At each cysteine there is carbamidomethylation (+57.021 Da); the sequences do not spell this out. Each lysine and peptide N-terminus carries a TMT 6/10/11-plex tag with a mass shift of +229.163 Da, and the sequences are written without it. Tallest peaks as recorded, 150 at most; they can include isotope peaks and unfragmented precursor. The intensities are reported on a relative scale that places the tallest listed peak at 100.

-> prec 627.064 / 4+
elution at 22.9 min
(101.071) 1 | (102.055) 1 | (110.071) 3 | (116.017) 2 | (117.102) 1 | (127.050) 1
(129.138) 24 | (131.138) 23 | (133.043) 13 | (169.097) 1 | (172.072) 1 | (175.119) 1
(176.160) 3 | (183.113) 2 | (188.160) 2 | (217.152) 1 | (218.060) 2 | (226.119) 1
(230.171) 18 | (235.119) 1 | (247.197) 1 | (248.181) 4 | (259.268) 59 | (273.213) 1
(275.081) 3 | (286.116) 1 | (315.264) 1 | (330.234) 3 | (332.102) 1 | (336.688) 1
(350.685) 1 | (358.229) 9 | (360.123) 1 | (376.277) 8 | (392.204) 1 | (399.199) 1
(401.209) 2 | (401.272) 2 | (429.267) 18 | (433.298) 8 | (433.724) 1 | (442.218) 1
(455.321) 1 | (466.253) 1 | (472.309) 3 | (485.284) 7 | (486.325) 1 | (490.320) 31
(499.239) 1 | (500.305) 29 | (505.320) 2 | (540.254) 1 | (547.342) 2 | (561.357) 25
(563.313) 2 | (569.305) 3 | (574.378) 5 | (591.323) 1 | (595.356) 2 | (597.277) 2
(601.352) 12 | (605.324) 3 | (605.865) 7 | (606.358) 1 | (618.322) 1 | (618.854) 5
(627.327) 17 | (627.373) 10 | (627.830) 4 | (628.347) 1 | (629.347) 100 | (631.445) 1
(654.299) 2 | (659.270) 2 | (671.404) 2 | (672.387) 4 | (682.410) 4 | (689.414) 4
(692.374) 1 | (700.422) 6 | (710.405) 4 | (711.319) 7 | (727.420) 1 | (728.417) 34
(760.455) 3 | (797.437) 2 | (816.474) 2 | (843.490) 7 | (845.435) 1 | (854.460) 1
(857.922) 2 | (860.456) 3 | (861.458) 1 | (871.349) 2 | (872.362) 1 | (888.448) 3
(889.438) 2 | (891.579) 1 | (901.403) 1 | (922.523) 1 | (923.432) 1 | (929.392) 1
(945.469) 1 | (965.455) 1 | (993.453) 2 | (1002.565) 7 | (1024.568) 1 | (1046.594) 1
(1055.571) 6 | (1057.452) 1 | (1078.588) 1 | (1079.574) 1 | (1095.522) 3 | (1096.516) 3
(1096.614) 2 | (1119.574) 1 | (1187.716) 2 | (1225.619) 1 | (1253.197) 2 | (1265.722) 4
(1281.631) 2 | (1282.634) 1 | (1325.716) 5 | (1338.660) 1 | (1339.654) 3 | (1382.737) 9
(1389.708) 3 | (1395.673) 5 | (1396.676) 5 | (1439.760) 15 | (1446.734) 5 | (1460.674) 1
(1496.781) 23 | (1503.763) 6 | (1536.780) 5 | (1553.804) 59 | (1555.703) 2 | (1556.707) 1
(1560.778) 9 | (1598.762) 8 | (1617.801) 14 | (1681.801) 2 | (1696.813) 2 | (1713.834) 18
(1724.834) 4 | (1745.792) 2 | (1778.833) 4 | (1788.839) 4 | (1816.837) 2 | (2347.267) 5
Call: QAAEVCGGGGGGRPDM(ox)AQAGGK
ID confidence: 0.99
Monoisotopic mass: 2504.2266 Da
Matched intensity: 68%
Backbone bonds with an ion: 18 of 21
From protein: Alanine--tRNA ligase (alaS, O34526)
Order not fixed by the main ion series: G11-R13, P14-D15
Identified fragments:
* 101.071 = Imm-Q
* 102.055 = Imm-E
* 129.138 = reporter
* 131.138 = reporter
* 133.043 = Imm-C(cam)
* 172.072 = int GGG
* 217.152 = y2++
* 218.060 = int CG
* 230.171 = intact tag
* 275.081 = int CGG
* 330.234 = a1+
* 332.102 = int CGGG
* 358.229 = b1+
* 360.123 = int PDM(ox)
* 376.277 = y1+
* 401.272 = a2+
* 429.267 = b2+
* 433.298 = y2+
* 472.309 = a3+
* 490.320 = y3+
* 500.305 = b3+
* 561.357 = y4+
* 601.352 = a4+
* 629.347 = b4+
* 672.387 = y5-NH3+
* 689.414 = y5+
* 700.422 = a5+
* 710.405 = b5-H2O+
* 728.417 = b5+
* 760.455 = y6+
* 843.490 = y7-CH4SO+
* 860.456 = a6+
* 861.458 = a6+ M+1
* 888.448 = b6+
* 945.469 = b7+
* 1055.571 = y9-CH4SO+
* 1119.574 = y9+
* 1325.716 = y12-CH4SO+
* 1382.737 = y13-CH4SO+
* 1389.708 = y12+
* 1439.760 = y14-CH4SO+
* 1446.734 = y13+
* 1496.781 = y15-CH4SO+
* 1503.763 = y14+
* 1553.804 = y16-CH4SO+
* 1560.778 = y15+
* 1598.762 = b15+
* 1617.801 = y16+
* 1681.801 = b16-CH4SO+
* 1713.834 = y17-CH4SO+
* 1745.792 = b16+
* 1788.839 = a17+
* 1816.837 = b17+

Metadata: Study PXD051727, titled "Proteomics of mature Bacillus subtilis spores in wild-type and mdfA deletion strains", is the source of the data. The sample under study is from Bacillus subtilis PY79. Recorded for this sample: strain: PY79; material: mature spores; extract: high pH reversed-phase peptide fraction; fraction: 3. Peptides were generated by digestion with trypsin. Spectra were acquired on Orbitrap Fusion.